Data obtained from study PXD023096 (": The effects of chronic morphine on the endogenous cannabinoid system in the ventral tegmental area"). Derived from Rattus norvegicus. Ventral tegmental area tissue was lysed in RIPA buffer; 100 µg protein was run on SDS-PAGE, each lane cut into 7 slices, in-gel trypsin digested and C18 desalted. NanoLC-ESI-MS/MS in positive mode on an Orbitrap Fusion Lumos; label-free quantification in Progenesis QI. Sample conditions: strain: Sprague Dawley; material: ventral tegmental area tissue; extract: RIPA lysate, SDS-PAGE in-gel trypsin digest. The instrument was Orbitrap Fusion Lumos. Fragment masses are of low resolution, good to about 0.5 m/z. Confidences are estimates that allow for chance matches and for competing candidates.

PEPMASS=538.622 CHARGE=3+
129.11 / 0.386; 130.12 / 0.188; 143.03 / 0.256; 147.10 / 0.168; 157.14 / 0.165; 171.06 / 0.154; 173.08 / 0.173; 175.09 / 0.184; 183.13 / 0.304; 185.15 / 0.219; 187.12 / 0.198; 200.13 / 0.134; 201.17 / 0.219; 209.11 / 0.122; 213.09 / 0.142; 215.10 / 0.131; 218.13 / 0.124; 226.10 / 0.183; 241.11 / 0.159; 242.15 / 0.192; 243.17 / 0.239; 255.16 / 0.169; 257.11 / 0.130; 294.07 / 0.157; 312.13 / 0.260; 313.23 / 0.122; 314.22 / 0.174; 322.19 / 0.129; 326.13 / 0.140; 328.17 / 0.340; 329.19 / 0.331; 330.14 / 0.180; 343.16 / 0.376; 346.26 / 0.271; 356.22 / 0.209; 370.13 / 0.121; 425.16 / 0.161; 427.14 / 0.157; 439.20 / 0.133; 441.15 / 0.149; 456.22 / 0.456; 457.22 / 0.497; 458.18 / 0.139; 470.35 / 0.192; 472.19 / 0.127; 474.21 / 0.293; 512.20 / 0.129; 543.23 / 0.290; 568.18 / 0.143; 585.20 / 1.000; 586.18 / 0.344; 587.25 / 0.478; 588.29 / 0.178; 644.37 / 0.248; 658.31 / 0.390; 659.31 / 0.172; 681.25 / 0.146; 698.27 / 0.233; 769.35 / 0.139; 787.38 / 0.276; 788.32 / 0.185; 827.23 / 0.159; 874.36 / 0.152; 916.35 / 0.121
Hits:
* ELLTQIGKSTSKT(ph)K [favoured]
* ELLTQIGKSTS(ph)KTK [outside chance]
Peak annotations, taking the likeliest candidate:
ion	m/z
y1	147.10
y2	328.17
y3	456.22
y4	543.23
y8	916.35
b2	243.17
b3	356.22
b4	457.22
b5	585.20
y1-18	129.11
a2	215.10
y3-17 or b4-18	439.20
b4 M+1	458.18
b5 M+1	586.18